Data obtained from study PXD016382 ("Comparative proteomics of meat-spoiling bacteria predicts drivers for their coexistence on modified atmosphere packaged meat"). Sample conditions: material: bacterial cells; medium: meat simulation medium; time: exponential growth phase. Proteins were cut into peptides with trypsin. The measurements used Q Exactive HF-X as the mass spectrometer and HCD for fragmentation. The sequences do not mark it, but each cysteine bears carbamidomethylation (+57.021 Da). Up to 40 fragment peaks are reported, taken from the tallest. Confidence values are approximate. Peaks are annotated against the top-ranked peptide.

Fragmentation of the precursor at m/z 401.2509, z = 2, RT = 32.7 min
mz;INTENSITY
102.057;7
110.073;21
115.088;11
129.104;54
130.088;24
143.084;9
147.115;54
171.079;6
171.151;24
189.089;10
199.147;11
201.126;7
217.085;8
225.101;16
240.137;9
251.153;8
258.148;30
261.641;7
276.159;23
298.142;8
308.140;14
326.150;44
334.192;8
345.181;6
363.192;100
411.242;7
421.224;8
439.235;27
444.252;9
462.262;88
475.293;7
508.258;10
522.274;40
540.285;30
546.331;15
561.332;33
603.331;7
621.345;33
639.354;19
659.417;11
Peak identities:
- y(1), 147.115
- y(4), 475.293
- y(5), 546.331
- y(6), 659.417
- b(2), 143.084
- y(1)-H2O, 129.104
- y(1)-NH3, 130.088
- y(2)-NH3, 258.148
- a(2), 115.088
Leading candidate: AALASLQK, 99%
Modifications: none
Theoretical neutral mass: 800.4756 Da
Precursor mass error: +14.5 ppm
Share of listed intensity explained: 25%
Backbone bonds with an ion: 4 of 7
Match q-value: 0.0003
From protein: GNAT family N-acetyltransferase (RAK27_01105, A0AAW9JL34)
Location: 222-229
Species: Carnobacterium maltaromaticum
Residues whose order the peaks leave open: S5-Q7
Probably mixed in: TSHITVVVSEK, charge 3, m/z 400.56; its peaks: b(2) 189.089, y(2) 276.159, b(3) 326.150, y(3) 363.192, b(4) 439.235, y(4) 462.262, b(5) 540.285, y(5) 561.332, b(6) 639.354